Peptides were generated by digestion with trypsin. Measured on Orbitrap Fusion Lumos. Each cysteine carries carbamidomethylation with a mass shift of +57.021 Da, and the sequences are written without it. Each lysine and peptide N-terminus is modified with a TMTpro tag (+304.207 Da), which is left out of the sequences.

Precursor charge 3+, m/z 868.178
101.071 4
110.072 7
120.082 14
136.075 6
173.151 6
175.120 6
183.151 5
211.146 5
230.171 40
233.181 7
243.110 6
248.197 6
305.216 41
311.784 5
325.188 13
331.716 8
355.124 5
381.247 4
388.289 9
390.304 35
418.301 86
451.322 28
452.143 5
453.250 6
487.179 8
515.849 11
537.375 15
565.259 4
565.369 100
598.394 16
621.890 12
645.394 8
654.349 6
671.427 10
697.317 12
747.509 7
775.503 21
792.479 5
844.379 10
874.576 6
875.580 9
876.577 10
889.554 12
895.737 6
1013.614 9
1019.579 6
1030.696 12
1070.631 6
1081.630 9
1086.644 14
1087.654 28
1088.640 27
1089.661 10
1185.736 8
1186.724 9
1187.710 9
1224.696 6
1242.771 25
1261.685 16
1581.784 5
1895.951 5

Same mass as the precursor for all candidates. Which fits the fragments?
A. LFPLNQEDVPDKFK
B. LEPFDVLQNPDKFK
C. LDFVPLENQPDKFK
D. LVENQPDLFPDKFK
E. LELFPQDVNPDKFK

Choose A, LFPLNQEDVPDKFK. Matched ions (b and y): 13 for A, 7 for B, 7 for C, 7 for D and 7 for E.

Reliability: near certain, 99%
Annotation:
565.37 b2
418.30 b1
305.22 intact tag
390.30 a1
451.32 y1
1242.77 y5
775.50 b4
1261.69 b8
598.39 y2
537.38 a2
120.08 immonium F
325.19 int PLN
621.89 y5++
1030.70 y3
697.32 int PLNQED
889.55 b5
515.85 y3++
671.43 y6++
487.18 int NQED
645.39 int PDK
747.51 a4
1019.58 y12++
243.11 int NQ
453.25 int PLNQ
211.15 int PL
183.15 int PL-CO
101.07 immonium Q